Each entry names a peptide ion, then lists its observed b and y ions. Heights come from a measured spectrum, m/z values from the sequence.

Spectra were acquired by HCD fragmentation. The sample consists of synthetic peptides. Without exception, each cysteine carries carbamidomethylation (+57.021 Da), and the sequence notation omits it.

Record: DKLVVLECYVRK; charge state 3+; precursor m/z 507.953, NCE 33
147.113|100 = y1
244.129|25 = b2
283.176|6 = y4++
303.214|9 = y2
357.213|16 = b3
363.192|13 = y5++
399.242|4 = b7++
402.282|13 = y3
427.713|7 = y6++
456.282|15 = b4
479.257|5 = b8++
484.255|33 = y7++
533.789|36 = y8++
555.350|21 = b5
565.346|23 = y4
583.324|47 = y9++
639.866|44 = y10++
725.376|43 = y5
854.419|31 = y6
967.503|19 = y7
1066.571|7 = y8

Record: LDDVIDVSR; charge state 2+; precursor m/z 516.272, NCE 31
175.119|3 = y1
229.118|33 = b2
262.151|7 = y2
344.145|68 = b3
361.219|22 = y3
443.214|15 = b4
476.246|49 = y4
556.298|1 = b5
589.330|100 = y5
688.399|25 = y6
803.426|68 = y7
918.453|43 = y8

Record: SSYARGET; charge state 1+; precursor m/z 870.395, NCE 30
338.135|49 = b3
409.172|36 = b4
462.231|9 = y4
533.268|9 = y5
565.273|100 = b5
622.294|10 = b6
696.331|7 = y6
751.337|97 = b7

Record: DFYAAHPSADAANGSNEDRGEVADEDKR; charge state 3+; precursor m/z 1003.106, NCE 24
303.214|60 = y2
705.299|40 = b6
1152.010|100 = y22++
1353.053|20 = b26++

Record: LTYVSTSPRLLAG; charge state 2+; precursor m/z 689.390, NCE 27
147.076|5 = y2
215.139|23 = b2
260.160|1 = y3
378.202|27 = b3
477.271|13 = b4
559.814|4 = b10++
564.303|7 = b5
582.325|5 = y11++
616.356|2 = b11++
626.398|28 = y6
651.874|1 = b12++
713.430|22 = y7
814.478|27 = y8
901.510|100 = y9
1000.579|29 = y10
1118.620|2 = b10
1163.642|18 = y11
1231.704|2 = b11
1264.690|3 = y12